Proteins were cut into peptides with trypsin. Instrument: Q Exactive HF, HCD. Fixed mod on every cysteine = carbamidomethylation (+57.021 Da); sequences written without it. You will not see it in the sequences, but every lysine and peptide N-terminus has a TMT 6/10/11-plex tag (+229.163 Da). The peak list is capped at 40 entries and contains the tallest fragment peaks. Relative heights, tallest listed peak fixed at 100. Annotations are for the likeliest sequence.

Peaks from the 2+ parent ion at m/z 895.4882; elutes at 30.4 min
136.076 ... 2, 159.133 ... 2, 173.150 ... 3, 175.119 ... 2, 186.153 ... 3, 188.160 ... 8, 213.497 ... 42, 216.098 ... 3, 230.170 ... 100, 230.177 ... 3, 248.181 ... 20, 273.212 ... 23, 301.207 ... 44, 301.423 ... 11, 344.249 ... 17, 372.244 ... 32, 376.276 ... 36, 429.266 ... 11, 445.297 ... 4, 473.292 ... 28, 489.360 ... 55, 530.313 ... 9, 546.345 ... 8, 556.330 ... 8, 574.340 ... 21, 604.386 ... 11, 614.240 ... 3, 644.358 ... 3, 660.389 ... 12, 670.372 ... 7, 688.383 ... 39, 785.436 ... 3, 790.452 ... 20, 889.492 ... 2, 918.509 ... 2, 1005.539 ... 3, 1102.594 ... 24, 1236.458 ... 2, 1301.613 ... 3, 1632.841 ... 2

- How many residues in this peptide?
  Peptide length = 13 residues.

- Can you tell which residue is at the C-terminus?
  K, lysine.

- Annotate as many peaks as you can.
  cleaved tag (230.170), y2 (489.360), b1 (301.207), b5 (688.383), y1 (376.276), b2 (372.244), b3 (473.292), y8 (1102.594), a1 (273.212), b4 (574.340), y5 (790.452), a2 (344.249), a5 (660.389), y3 (604.386), b4-18 (556.330), a4 (546.345), b5-18 (670.372), a3 (445.297), y7 (1005.539), int TN (216.098), int PSQGED (614.240), b11 (1301.613), b6 (785.436), y6 (918.509)

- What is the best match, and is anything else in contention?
  AATTNPSQGEDLK (prob. 99%)